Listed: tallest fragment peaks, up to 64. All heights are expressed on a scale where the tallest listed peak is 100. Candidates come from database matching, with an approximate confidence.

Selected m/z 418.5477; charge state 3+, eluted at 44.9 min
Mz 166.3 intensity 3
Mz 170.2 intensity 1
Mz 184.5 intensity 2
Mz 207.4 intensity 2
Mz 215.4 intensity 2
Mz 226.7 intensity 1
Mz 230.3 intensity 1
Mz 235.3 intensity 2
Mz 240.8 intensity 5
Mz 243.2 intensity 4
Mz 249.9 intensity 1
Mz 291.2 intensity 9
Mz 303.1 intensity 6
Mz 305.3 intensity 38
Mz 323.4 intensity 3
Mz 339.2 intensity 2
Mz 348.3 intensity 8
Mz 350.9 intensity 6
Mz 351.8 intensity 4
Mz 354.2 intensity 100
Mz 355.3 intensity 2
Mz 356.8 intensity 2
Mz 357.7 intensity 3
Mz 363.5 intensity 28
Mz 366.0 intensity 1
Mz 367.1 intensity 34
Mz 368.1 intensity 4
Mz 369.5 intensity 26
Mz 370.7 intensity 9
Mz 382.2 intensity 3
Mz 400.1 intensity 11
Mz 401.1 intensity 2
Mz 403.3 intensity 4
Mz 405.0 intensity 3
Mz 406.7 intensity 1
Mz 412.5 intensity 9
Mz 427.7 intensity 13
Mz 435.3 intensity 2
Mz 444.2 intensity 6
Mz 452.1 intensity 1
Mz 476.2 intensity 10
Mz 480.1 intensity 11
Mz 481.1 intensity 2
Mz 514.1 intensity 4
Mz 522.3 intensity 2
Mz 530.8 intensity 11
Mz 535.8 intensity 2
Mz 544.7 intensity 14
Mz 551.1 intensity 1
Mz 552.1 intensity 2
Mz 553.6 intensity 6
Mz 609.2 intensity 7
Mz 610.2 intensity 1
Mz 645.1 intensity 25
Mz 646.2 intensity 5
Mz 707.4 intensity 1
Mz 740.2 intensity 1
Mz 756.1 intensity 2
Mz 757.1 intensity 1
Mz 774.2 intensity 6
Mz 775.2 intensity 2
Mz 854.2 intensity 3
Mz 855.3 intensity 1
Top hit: [TMT6plex]-HLEMNPHF (0.99)
Modifications: a TMT 6/10/11-plex tag on the N-terminus; Intensity explained: 51%; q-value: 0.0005; Source protein: ATP-dependent RNA helicase A (DHX9, Q08211); Position in protein: 669-676; Species: Homo sapiens; Termini: one end was not made by the enzyme; Order taken from the database: none
Interpreted peaks:
305.3  b3^2
367.1  b1
363.5  b7^3
645.1  y5
544.7  b7^2
427.7  b5^2
400.1  y3
480.1  b2
476.2  b6^2
412.5  p-H2O^3
609.2  b3
774.2  y6
303.1  y2
444.2  y7^2
646.2  y5 iso1
514.1  y4
368.1  b1 iso1
854.2  b5
339.2  a1
481.1  b2 iso1
401.1  y3 iso1
775.2  y6 iso1
610.2  b3 iso1
855.3  b5 iso1

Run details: Derived from Homo sapiens. Cell lysis, anti-V5 immunoprecipitation on Protein G beads, on-bead trypsin/LysC digestion, TMT11-plex labelling, high-pH reversed-phase fractionation into 4 fractions; EASY-nLC 1200 with Orbitrap Fusion Lumos, MS3 SPS. Sample conditions: strain: WM3918; material: melanoma cells; genotype: CRKL overexpression; extract: anti-V5 immunoprecipitation; multiplexed groups: V5-tagged CRKL bait (6 replicates) and untagged CRKL control (5 replicates). The proteins had been digested by trypsin. Acquisition: CID on Orbitrap Fusion Lumos. Fragment masses are of low resolution, good to about 0.5 m/z.